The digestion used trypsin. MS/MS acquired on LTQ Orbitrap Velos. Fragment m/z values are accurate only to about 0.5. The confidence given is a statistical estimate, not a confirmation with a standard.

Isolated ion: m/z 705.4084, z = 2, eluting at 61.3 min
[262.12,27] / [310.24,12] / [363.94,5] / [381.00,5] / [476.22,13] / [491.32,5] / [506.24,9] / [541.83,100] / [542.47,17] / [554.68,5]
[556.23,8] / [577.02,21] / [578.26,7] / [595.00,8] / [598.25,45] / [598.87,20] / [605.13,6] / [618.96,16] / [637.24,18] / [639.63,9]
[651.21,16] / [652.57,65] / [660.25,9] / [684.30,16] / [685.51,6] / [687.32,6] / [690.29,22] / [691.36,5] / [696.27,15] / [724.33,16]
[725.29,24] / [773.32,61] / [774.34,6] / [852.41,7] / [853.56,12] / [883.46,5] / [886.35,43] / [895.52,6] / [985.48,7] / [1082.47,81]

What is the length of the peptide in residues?
A total of 13 residues.

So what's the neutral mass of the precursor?
1408.802 Da, found by subtracting 1.00728 from the m/z and multiplying the difference by 2.

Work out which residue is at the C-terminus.
Arginine, R.

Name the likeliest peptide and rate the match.
1. ITLPVLAPEVDSR [99%]

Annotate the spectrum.
262.12 y2+ | 476.22 y4+ | 605.13 y5+ | 773.32 y7+ | 886.35 y8+ | 985.48 y9+ | 1082.47 y10+ | 541.83 y10++ | 598.25 y11++ | 637.24 b6+ | 684.30 y6-H2O+ | 310.24 b3-H2O+ | 506.24 b5-H2O+ | 690.29 b7-H2O+ | 696.27 prec-H2O++ | 691.36 b7-H2O+ 13C | 774.34 y7+ 13C

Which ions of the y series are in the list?
y2, y4, y5, y7, y8, y9, y10 and y11.

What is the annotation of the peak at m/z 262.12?
It is y2+ at m/z 262.12: the last 2 residues (SR), charge 1+.